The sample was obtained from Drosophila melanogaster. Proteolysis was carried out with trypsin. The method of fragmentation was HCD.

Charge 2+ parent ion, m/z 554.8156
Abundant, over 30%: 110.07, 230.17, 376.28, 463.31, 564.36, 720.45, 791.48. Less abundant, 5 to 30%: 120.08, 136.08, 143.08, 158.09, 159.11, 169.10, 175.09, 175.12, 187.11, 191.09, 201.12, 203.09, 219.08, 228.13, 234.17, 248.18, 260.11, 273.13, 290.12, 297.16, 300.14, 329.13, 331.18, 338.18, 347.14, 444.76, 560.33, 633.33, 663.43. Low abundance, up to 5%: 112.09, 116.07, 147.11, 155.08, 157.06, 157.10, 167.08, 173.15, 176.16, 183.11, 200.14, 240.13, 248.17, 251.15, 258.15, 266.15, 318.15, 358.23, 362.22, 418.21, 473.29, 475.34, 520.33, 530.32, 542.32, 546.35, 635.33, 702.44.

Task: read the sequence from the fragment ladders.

Given a precursor m/z of 554.8156 and a charge of 2+, the neutral mass equals 1107.617 Da.

y ions read from the C-terminal end; the starting point is water plus a proton (19.018):
y1 376.28: +357.26 = K(+229.16)
y2 463.31: +87.03 = S
y3 564.36: +101.05 = T
y4 663.43: +99.07 = V
y5 720.45: +57.02 = G
y6 791.48: +71.03 = A
Last y ion to whole peptide (MH+): 317.14 = an unresolved gap

Reading from the N-terminal end, the b series starts at a proton (1.007):
b2 187.11: +186.10 = a gap (could be S + V, in either order)
b3 318.15: +131.04 = M

Combined: [186.10 Da]MAGVTSK[TMT6plex]. These steps give only the mass of each gap.

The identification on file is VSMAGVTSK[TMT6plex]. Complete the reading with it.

186.10: VS, 186.100 by calculation
Its calculated mass is 1107.616 Da, and the precursor gives 1107.617.

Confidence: very strong
Fragment annotation: 376.28 is y1+, 463.31 is y2+, 564.36 is y3+, 663.43 is y4+, 720.45 is y5+, 791.48 is y6+, 187.11 is b2+, 318.15 is b3+, 546.35 is y3-H2O+, 702.44 is y5-H2O+, 169.10 is b2-H2O+, 300.14 is b3-H2O+, 159.11 is a2+, 157.10 is int. GV, 175.09 is int. MA-CO, 183.11 is int. VT-H2O, 191.09 is int. SM-CO, 201.12 is int. VT, 203.09 is int. MA, 219.08 is int. SM, 228.13 is int. AGV, 240.13 is int. GVT-H2O, 258.15 is int. GVT, 260.11 is int. MAG, 290.12 is int. SMA, 347.14 is int. SMAG, 230.17 is whole tag